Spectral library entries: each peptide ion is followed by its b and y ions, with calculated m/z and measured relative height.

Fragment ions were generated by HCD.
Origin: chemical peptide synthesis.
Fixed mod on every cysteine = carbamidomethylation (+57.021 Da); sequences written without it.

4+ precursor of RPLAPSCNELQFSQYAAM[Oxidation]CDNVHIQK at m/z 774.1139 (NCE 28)
(147.113, 10) <y1>
(254.161, 6) <b2>
(268.171, 6) <b5(2+)>
(275.171, 16) <y2>
(367.245, 12) <b3>
(388.255, 16) <y3>
(391.703, 6) <b7(2+)>
(438.282, 64) <b4>
(448.724, 19) <b8(2+)>
(513.245, 100) <b9(2+)>
(525.314, 25) <y4>
(569.787, 32) <b10(2+)>
(580.763, 6) <y9(2+)>
(616.282, 17) <y10(2+)>
(622.367, 18) <b6>
(633.817, 27) <b11(2+)>
(651.800, 29) <y11(2+)>
(707.351, 17) <b12(2+)>
(733.332, 36) <y12(2+)>
(733.338, 36) <y18(3+)>
(738.426, 6) <y6>
(750.867, 8) <b13(2+)>
(782.398, 30) <b7>
(797.361, 12) <y13(2+)>
(840.877, 53) <y14(2+)>
(853.453, 7) <y7>
(896.428, 21) <b15(2+)>
(896.441, 21) <b8>
(914.411, 63) <y15(2+)>
(978.441, 32) <y16(2+)>
(1013.483, 15) <y8>
(1025.483, 61) <b9>
(1034.983, 23) <y17(2+)>
(1138.567, 19) <b10>
(1156.525, 6) <y19(2+)>
(1160.519, 12) <y9>
(1231.556, 17) <y10>
(1266.626, 10) <b11>
(1302.593, 10) <y11>

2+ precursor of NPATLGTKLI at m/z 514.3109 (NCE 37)
(132.102, 27) <y1>
(212.103, 100) <b2>
(245.186, 38) <y2>
(283.140, 36) <b3>
(322.721, 2) <y6(2+)>
(373.281, 36) <y3>
(384.188, 18) <b4>
(457.289, 7) <y9(2+)>
(474.329, 8) <y4>
(497.272, 7) <b5>
(531.350, 55) <y5>
(644.434, 28) <y6>
(655.341, 4) <b7>
(745.482, 25) <y7>
(816.519, 20) <y8>
(896.520, 3) <b9>
(913.572, 2) <y9>

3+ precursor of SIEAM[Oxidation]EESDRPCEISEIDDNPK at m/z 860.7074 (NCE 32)
(147.113, 24) <y1>
(201.123, 90) <b2>
(244.166, 100) <y2>
(330.166, 39) <b3>
(358.208, 47) <y3>
(401.203, 18) <b4>
(473.235, 51) <y4>
(588.262, 19) <y5>
(701.346, 25) <y6>
(786.870, 24) <y13(2+)>
(830.389, 14) <y7>
(887.899, 46) <y15(2+)>
(917.421, 34) <y8>
(952.421, 45) <y16(2+)>
(1016.942, 47) <y17(2+)>
(1090.460, 36) <y18(2+)>
(1125.978, 33) <y19(2+)>
(1190.499, 32) <y20(2+)>